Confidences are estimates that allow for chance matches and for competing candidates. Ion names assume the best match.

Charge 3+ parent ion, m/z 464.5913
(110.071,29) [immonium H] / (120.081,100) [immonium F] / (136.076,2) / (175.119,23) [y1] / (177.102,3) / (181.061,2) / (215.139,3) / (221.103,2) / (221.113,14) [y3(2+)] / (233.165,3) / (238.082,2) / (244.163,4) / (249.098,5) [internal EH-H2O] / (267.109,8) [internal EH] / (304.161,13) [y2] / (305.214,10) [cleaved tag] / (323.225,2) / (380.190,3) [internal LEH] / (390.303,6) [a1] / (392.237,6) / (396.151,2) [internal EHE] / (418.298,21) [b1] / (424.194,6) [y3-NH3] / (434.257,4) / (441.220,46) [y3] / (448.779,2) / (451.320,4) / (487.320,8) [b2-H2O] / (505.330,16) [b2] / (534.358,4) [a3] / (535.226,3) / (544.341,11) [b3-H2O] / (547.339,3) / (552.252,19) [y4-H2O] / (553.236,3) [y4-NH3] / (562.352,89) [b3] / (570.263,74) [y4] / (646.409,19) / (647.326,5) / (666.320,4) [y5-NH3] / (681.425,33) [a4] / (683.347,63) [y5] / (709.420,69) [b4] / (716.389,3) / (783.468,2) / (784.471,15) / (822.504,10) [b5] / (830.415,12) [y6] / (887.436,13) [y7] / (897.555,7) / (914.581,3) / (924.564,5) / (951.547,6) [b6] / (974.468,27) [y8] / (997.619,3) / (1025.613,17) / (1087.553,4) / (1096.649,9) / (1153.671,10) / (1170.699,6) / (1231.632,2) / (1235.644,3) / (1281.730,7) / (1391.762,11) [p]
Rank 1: [+304.2071]-LSGFLEHER
Probability: 0.99
Not ruled out: none
Modifications: a TMTpro tag on the N-terminus | Calculated monoisotopic mass: 1390.7530 Da | Precursor mass error: -0.6 ppm | Bonds covered: 8 of 8 | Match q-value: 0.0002 | From protein: Sperm antigen with calponin homology and coiled-coil domains 1 (Specc1, A0A0G2K5D7) | Residues: 518-526 | Protein's organism: Rattus norvegicus

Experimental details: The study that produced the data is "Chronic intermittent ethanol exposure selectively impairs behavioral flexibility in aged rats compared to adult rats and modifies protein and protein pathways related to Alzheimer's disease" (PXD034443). The sample was obtained from Rattus norvegicus. Sample details: material: hippocampus; time: aged (70 weeks old at start); tmt mix: ethanol gavage and water gavage rats; fraction: 4. The digesting enzyme was trypsin. Instrument of acquisition: Q Exactive HF.